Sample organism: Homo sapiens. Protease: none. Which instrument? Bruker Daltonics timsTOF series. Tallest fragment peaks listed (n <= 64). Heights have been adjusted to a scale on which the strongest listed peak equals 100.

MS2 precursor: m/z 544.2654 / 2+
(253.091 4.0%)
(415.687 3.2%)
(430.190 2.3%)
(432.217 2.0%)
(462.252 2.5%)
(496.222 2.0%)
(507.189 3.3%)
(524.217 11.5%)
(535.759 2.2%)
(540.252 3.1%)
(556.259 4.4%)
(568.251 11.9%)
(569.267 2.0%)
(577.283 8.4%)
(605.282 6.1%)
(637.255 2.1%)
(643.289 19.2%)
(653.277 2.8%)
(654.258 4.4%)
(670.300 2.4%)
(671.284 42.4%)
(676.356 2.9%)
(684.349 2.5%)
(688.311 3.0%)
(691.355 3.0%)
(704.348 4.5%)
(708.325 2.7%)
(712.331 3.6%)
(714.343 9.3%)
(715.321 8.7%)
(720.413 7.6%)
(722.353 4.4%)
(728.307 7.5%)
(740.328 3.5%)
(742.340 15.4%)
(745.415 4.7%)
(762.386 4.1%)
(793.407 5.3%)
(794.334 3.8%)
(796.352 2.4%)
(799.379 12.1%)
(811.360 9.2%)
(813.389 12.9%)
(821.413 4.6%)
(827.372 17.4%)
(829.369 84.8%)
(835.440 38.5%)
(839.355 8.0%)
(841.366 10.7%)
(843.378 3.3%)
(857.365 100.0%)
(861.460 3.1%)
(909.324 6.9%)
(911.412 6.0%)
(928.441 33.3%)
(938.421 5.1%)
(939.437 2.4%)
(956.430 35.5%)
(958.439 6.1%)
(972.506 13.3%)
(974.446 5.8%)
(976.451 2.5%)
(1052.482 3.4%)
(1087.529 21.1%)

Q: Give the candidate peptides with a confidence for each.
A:
#1 DHDRFWVL (prob. 99%)

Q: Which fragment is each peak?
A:
720.413 y5
835.440 y6
972.506 y7
253.091 b2
524.217 b4
671.284 b5
857.365 b6
956.430 b7
507.189 b4-NH3
653.277 b5-H2O
654.258 b5-NH3
839.355 b6-H2O
938.421 b7-H2O
496.222 a4
643.289 a5
829.369 a6
928.441 a7
1087.529 precursor
556.259 int HDRF
605.282 int DRFW
939.437 b7-H2O+i